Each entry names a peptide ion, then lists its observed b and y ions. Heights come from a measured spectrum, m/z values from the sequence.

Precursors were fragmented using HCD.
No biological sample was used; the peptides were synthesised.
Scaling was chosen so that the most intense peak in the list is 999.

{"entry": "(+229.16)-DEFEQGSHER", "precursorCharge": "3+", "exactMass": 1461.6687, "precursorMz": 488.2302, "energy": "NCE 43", "mz": [175.12, 221.11, 264.63, 293.14, 304.16, 345.20, 441.22, 474.24, 528.25, 585.27, 621.31, 713.33, 750.35, 842.38], "intensity": [280, 150, 50, 40, 170, 360, 130, 999, 100, 290, 340, 80, 130, 20], "label": ["y1", "y3++", "y4++", "y5++", "y2", "b1", "y3", "b2", "y4", "y5", "b3", "y6", "b4", "y7"]}

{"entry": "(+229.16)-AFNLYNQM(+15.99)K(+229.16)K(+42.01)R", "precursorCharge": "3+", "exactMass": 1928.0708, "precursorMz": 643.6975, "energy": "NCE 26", "mz": [175.12, 301.21, 345.22, 351.74, 448.28, 489.29, 546.31, 562.32, 627.84, 675.40, 684.39, 741.41, 792.93, 814.94, 838.47, 877.99, 952.51], "intensity": [999, 529, 160, 210, 190, 160, 150, 500, 110, 669, 90, 100, 140, 240, 190, 410, 130], "label": ["y1", "b1", "y2", "y3++", "b2", "y5++", "y6++", "b3", "y7++", "b4", "y8++", "y9++", "b9++", "y10++", "b5", "b10++", "b6"]}

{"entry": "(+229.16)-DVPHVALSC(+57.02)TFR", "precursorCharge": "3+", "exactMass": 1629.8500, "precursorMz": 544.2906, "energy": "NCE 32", "mz": [175.12, 339.69, 345.20, 389.23, 423.24, 424.75, 444.27, 481.29, 541.32, 545.78, 583.27, 594.30, 670.30, 678.38, 783.38, 854.42, 953.49, 1090.55], "intensity": [60, 999, 60, 240, 50, 260, 440, 40, 310, 10, 60, 10, 240, 200, 280, 709, 250, 20], "label": ["y1", "b4++", "b1", "b5++", "y3", "b6++", "b2", "b7++", "b3", "y9++", "y4", "y10++", "y5", "b4", "y6", "y7", "y8", "y9"]}

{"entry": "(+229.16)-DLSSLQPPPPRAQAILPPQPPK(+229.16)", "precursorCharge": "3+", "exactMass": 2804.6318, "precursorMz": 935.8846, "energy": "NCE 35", "mz": [237.17, 285.69, 345.20, 376.28, 398.25, 446.78, 458.28, 473.33, 545.31, 570.38, 632.35, 698.44, 709.40, 744.92, 745.43, 795.49, 808.95, 821.50, 844.47, 870.03, 873.49, 892.55, 901.01, 918.56, 957.55, 967.08, 970.54, 1005.63, 1006.08, 1031.11, 1054.61, 1087.65, 1118.64, 1131.17, 1174.69, 1231.23, 1739.05, 1801.02, 1914.10], "intensity": [20, 30, 210, 410, 20, 240, 100, 190, 110, 999, 210, 40, 40, 10, 270, 110, 60, 20, 210, 70, 759, 500, 370, 120, 519, 519, 50, 40, 60, 40, 10, 20, 140, 30, 50, 30, 10, 20, 60], "label": ["y2++", "y3++", "b1", "y1", "y5++", "y6++", "b2", "y2", "b3", "y3", "b4", "y4", "b11++", "b12++", "b5", "y5", "b13++", "y13++", "b14++", "y14++", "b6", "y6", "b15++", "y15++", "b16++", "y16++", "b7", "y7", "b17++", "y17++", "b18++", "y18++", "b19++", "y19++", "y20++", "y21++", "y14", "b15", "b16"]}

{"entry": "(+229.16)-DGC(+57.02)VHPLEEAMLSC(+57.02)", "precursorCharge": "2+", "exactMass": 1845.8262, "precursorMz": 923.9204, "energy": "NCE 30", "mz": [179.05, 266.08, 345.20, 379.16, 504.76, 510.21, 562.25, 569.28, 633.80, 661.32, 669.32, 734.84, 791.38, 798.38, 834.90, 1008.51, 1049.46, 1137.56, 1266.60, 1337.64, 1468.68], "intensity": [70, 110, 40, 30, 110, 10, 40, 170, 420, 110, 999, 350, 130, 320, 50, 20, 30, 20, 20, 20, 20], "label": ["y1", "y2", "b1", "y3", "b7++", "y4", "b3", "b8++", "b9++", "b4", "b10++", "b11++", "b12++", "b5", "b13++", "b7", "y9", "b8", "b9", "b10", "b11"]}

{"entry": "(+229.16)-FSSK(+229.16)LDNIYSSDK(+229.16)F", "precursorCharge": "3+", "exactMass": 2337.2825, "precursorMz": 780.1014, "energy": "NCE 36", "mz": [166.09, 377.24, 454.78, 464.27, 511.33, 523.34, 551.30, 568.84, 625.86, 638.37, 682.40, 725.40, 763.93, 807.45, 812.44, 850.97, 908.48, 975.50, 981.53, 1088.58, 1136.67, 1202.63, 1250.71, 1317.65, 1363.80, 1430.74], "intensity": [10, 110, 120, 50, 60, 490, 30, 999, 539, 50, 230, 200, 150, 60, 250, 10, 160, 260, 120, 40, 60, 170, 30, 60, 20, 20], "label": ["y1", "b1", "b4++", "b2", "b5++", "y2", "b3", "b6++", "b7++", "y3", "b8++", "y4", "b9++", "b10++", "y5", "b11++", "b12++", "y6", "y13++", "y7", "b6", "y8", "b7", "y9", "b8", "y10"]}

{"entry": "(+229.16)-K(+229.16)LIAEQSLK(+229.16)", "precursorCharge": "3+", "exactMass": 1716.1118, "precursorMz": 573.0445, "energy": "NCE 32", "mz": [245.18, 294.22, 350.76, 352.73, 376.28, 407.30, 442.82, 489.36, 507.34, 571.37, 576.39, 587.43, 614.89, 671.43, 700.51, 704.45, 813.60, 833.49, 884.63, 904.53, 1013.68, 1017.61, 1130.70, 1141.73, 1228.77, 1341.85], "intensity": [10, 150, 420, 20, 440, 999, 509, 310, 779, 749, 619, 70, 480, 140, 60, 380, 70, 260, 60, 519, 100, 100, 70, 30, 30, 20], "label": ["y2++", "b1++", "b2++", "y4++", "y1", "b3++", "b4++", "y2", "b5++", "b6++", "y3", "b1", "b7++", "b8++", "b2", "y4", "b3", "y5", "b4", "y6", "b5", "y7", "y8", "b6", "b7", "b8"]}